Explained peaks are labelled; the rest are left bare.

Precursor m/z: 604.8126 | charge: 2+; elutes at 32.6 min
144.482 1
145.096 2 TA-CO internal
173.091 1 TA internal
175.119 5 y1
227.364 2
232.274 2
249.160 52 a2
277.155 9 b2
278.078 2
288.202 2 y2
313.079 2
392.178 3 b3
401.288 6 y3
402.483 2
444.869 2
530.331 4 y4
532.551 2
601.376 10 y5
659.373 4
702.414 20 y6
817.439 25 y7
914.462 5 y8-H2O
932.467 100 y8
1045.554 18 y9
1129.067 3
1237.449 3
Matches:
* YLDDTAEIIR (almost certain)
Modifications: none
Mass error: +1.8 ppm
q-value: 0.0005
Measured neutral mass: 1207.611 Da

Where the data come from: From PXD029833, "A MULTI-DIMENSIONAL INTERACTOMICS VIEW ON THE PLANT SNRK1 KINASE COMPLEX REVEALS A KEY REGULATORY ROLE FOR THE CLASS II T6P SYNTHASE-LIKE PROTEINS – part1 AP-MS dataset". The material is from Arabidopsis thaliana. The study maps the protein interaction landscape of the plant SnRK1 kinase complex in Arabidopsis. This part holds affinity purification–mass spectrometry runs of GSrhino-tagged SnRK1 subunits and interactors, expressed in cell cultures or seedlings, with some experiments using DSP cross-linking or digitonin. Enzymatic digestion was performed using trypsin.